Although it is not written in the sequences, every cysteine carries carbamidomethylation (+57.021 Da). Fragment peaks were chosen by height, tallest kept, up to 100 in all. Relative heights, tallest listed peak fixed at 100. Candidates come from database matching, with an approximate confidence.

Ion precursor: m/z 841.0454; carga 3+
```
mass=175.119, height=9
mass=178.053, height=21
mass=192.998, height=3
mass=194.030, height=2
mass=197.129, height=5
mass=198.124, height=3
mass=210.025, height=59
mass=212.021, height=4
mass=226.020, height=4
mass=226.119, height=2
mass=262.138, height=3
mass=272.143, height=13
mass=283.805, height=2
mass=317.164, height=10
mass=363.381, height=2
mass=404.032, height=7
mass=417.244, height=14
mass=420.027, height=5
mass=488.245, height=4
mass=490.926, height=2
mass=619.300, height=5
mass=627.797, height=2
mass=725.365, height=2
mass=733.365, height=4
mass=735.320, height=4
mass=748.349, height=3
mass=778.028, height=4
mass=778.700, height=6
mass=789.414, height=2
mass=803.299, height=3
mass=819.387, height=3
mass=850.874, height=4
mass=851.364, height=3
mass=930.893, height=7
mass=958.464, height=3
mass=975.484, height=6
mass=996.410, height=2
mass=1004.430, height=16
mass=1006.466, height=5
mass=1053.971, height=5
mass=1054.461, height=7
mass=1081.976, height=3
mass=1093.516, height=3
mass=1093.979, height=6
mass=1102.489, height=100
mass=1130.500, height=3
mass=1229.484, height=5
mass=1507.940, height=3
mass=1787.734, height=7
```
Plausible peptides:
#1 [+42.0106]-M[+15.9949]KPVFCGNFEYDARESDLER	98%
Modified residues: acetylation on the N-terminus and oxidation on M1 | Chemical formula: C108H161N29O37S2 | Theoretical neutral mass: 2520.1050 Da | Precursor mass error: +3.7 ppm | Cleavages seen: 11 of 19 | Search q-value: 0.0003 | Order not shown by the fragments: G7-D12, A13-R14, S16-D17, L18-E19
Matched peaks: y1 = 175.119, PV internal = 197.129, y3 = 417.244, y8++ = 488.245, y5 = 619.300, y6 = 748.349, y19+++ = 778.028, y14++ = 850.874, y15++ = 930.893, y8-NH3 = 958.464, y8 = 975.484, y16++ = 1004.430, y17++ = 1053.971, y18-NH3++ = 1093.979, y18++ = 1102.489

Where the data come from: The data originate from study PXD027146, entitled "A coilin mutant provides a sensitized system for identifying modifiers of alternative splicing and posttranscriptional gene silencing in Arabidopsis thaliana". Organism: Arabidopsis thaliana. Conditions of this sample: strain: Col-0; material: seedlings; time: 2 weeks old. Cleavage enzyme: trypsin. MS/MS on Q Exactive, fragmentation by HCD.